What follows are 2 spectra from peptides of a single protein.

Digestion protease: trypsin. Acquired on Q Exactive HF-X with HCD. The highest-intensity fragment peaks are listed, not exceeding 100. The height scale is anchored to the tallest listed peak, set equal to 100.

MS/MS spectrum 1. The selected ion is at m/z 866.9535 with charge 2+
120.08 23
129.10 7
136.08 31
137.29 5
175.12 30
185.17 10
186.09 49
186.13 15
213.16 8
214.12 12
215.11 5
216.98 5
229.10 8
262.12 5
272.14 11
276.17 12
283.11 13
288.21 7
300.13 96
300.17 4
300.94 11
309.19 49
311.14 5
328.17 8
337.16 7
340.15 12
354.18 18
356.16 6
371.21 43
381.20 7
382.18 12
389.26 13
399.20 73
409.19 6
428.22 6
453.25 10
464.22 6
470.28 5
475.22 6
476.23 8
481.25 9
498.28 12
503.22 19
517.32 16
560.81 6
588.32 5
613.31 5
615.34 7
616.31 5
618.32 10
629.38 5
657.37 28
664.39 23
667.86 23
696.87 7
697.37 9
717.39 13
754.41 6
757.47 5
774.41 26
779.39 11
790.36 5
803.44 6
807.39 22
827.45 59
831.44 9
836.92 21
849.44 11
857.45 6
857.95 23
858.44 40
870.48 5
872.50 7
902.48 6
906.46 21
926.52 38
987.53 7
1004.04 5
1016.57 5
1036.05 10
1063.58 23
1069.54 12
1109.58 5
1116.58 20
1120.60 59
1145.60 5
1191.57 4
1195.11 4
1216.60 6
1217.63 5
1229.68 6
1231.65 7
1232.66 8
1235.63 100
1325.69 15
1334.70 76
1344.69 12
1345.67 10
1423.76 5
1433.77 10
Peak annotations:
- 120.08: Imm-F
- 136.08: Imm-Y
- 175.12: y_1
- 186.09: b_2
- 186.13: internal NV-CO
- 214.12: internal NV
- 215.11: internal VD
- 229.10: internal NN
- 272.14: a_3
- 276.17: y_2
- 283.11: b_3-NH3
- 300.13: b_3
- 311.14: internal YF
- 328.17: internal NNV
- 371.21: a_4
- 381.20: b_4-H2O
- 382.18: b_4-NH3
- 389.26: y_3
- 399.20: b_4
- 409.19: internal VDGH
- 428.22: internal NVVD
- 470.28: a_5
- 481.25: b_5-NH3
- 498.28: b_5
- 517.32: y_4
- 560.81: y_9²⁺
- 613.31: b_6
- 618.32: y_10²⁺
- 664.39: y_5
- 667.86: y_11²⁺
- 717.39: y_12²⁺
- 774.41: y_13²⁺
- 779.39: a_8
- 790.36: b_8-NH3
- 807.39: b_8
- 827.45: y_6
- 831.44: y_14²⁺
- 857.95: parent-H2O²⁺
- 858.44: parent-NH3²⁺
- 906.46: b_9
- 926.52: y_7
- 1063.58: y_8
- 1120.60: y_9
- 1216.60: b_11
- 1217.63: y_10-H2O
- 1235.63: y_10
- 1334.70: y_11
- 1433.77: y_12
Call: ANNVVDGHVYFQLTR [near certain, 99%]

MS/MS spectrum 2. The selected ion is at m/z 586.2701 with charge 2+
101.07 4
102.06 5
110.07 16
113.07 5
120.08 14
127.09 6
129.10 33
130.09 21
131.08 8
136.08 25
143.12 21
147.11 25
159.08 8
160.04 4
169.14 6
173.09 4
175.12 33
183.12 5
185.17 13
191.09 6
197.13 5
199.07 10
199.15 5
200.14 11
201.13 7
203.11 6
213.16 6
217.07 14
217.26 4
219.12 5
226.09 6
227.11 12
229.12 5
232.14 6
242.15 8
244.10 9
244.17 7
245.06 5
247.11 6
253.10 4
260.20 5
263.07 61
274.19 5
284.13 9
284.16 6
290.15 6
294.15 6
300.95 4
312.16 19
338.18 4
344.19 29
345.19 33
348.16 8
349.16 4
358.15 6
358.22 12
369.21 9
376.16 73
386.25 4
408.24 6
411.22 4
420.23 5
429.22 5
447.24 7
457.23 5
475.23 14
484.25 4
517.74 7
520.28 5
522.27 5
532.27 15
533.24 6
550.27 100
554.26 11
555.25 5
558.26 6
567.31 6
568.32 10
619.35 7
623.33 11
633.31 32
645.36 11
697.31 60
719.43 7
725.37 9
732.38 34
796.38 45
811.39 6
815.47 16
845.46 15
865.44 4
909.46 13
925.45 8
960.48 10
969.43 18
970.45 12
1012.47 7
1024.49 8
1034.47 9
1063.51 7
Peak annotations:
- 136.08: Imm-Y
- 175.12: y_1
- 199.07: b_2-CH4SO
- 245.06: b_2-H2O
- 263.07: b_2
- 290.15: y_2
- 312.16: b_3-CH4SO
- 348.16: a_3
- 349.16: y_5²⁺
- 358.15: b_3-H2O
- 376.16: b_3
- 475.23: b_4
- 533.24: y_4-NH3
- 550.27: y_4
- 554.26: parent-CH4SO²⁺
- 633.31: y_5-CH4SO
- 697.31: y_5
- 732.38: y_6-CH4SO
- 796.38: y_6
- 845.46: y_7-CH4SO
- 909.46: y_7
- 1024.49: y_8
Call: M[Oxidation]DLVM[Oxidation]PYDR [near certain, 99%]

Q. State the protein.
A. D-alanine aminotransferase (dat, A0A1D2L7U6, Brochothrix thermosphacta).

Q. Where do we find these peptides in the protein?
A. MDLVMPYDR (58-66), ANNVVDGHVYFQLTR (79-93).

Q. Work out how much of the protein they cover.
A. In residues: 24 of 283, or 8%.